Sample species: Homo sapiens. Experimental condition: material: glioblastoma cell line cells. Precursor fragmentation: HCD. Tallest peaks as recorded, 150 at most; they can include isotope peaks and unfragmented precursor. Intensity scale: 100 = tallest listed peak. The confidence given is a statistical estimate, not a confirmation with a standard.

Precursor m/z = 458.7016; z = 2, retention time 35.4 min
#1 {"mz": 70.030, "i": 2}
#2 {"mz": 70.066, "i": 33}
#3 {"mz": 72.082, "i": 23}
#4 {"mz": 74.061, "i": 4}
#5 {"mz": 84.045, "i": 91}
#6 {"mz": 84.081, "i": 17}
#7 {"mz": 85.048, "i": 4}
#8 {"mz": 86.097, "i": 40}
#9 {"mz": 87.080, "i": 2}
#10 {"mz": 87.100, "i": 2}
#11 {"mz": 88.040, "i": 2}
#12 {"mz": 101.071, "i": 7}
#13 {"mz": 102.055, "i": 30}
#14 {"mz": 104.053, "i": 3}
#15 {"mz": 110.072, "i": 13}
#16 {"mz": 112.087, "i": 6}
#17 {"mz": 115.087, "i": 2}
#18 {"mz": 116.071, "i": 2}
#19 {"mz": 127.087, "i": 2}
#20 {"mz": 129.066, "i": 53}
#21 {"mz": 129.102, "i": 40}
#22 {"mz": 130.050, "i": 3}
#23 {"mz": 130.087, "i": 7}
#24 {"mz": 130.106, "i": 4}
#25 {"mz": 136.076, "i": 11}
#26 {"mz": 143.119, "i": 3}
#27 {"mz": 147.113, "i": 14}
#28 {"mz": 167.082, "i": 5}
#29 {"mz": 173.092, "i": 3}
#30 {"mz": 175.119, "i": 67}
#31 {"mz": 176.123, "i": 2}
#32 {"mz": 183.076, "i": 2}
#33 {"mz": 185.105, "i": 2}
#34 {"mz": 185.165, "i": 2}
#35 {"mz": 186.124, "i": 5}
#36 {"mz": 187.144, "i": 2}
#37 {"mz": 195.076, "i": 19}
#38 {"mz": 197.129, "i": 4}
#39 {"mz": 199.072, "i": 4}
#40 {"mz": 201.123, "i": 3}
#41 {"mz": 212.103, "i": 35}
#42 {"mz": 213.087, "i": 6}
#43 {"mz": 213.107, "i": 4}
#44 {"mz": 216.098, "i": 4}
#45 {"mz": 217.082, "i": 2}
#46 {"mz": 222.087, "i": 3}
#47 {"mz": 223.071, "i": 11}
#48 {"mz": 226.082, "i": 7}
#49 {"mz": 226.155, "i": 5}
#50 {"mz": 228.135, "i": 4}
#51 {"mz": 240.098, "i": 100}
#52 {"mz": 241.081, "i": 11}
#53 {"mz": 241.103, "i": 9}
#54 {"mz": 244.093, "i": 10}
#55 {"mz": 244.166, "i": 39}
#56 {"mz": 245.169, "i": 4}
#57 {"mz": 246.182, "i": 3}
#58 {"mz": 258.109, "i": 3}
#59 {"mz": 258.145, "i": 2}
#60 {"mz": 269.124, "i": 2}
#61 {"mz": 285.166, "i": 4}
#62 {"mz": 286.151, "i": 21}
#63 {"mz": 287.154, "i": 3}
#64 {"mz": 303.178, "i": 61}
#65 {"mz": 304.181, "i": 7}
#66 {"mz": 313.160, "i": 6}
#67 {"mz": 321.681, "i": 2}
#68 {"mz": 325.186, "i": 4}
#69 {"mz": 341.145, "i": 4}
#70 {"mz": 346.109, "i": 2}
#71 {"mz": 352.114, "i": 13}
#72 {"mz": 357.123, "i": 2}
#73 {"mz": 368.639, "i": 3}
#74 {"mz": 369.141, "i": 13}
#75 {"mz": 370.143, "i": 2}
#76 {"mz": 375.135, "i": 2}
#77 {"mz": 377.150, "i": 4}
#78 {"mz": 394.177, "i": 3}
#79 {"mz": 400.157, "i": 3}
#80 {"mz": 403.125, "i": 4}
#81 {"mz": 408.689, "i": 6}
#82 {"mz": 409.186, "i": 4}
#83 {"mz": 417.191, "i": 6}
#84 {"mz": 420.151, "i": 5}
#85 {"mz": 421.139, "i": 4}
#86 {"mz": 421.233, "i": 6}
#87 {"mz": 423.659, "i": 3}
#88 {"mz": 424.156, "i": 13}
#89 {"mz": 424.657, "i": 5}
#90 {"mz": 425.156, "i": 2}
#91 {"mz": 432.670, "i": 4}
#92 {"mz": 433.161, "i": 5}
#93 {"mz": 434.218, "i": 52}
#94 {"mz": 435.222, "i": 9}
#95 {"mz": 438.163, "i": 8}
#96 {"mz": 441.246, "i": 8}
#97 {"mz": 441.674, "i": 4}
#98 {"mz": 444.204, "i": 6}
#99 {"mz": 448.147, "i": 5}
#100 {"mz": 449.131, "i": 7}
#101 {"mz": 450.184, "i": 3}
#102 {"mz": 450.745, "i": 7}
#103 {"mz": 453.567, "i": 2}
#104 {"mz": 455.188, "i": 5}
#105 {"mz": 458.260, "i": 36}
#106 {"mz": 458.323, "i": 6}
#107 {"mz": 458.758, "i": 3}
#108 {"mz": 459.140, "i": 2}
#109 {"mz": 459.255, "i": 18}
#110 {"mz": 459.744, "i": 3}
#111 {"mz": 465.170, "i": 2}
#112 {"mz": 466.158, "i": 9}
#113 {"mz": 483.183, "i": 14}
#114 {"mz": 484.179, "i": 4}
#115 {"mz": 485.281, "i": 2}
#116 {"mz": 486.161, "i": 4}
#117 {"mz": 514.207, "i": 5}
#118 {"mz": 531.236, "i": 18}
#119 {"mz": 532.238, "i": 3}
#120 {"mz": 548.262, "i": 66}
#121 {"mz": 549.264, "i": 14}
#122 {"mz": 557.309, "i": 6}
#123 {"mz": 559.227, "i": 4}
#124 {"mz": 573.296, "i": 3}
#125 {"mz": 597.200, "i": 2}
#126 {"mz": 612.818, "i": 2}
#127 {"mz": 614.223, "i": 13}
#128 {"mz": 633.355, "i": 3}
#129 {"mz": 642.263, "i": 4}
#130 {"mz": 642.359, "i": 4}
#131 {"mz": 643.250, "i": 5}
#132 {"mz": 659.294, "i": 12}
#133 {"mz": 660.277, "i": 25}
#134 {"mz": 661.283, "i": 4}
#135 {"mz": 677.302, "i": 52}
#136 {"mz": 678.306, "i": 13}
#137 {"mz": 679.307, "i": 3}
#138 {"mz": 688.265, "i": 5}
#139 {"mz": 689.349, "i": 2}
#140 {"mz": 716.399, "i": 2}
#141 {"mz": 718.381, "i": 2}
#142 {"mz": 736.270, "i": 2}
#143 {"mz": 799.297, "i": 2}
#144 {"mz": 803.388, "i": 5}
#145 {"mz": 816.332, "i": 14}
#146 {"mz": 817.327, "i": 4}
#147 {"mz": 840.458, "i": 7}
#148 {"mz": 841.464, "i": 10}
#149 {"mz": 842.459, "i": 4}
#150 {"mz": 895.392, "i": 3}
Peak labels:
y1	175.119
y2	303.178
y3	434.218
y4	548.262
y5	677.302
b2	240.098
b3	369.141
b4	483.183
b5	614.223
y2-H2O	285.166
y2-NH3	286.151
y3-NH3	417.191
y4-NH3	531.236
y5-H2O	659.294
y5-NH3	660.277
y6-H2O++	394.177
b2-H2O	222.087
b2-NH3	223.071
b3-NH3	352.114
b4-H2O	465.170
b4-NH3	466.158
b5-NH3	597.200
a1	84.045
a2	212.103
a3	341.145
a4	455.188
prec-NH3++	450.184
int(EN-CO)	216.098
int(EN-H2O)	226.082
int(EN)	244.093
int(QE)	258.109
int(ENM-H2O)	357.123
int(ENM)	375.135
imm(Q)	101.071
imm(E)	102.055
imm(M)	104.053
imm(R-NH3)	112.087
a1 iso1	85.048
y1 iso1	176.123
a2 iso1	213.107
b2 iso1	241.103
y2-NH3 iso1	287.154
y2 iso1	304.181
b3 iso1	370.143
y3 iso1	435.222
y4-NH3 iso1	532.238
y4 iso1	549.264
y5-NH3 iso1	661.283
y5 iso1	678.306
y5 iso2	679.307
Possible identities:
- (-17.03)-QQENMQR - near certain, 99%
PTMs: cyclisation to pyroglutamate on the N-terminus | Calculated mass: 915.3869 Da | Organism: Homo sapiens | Neutral mass: 915.389 Da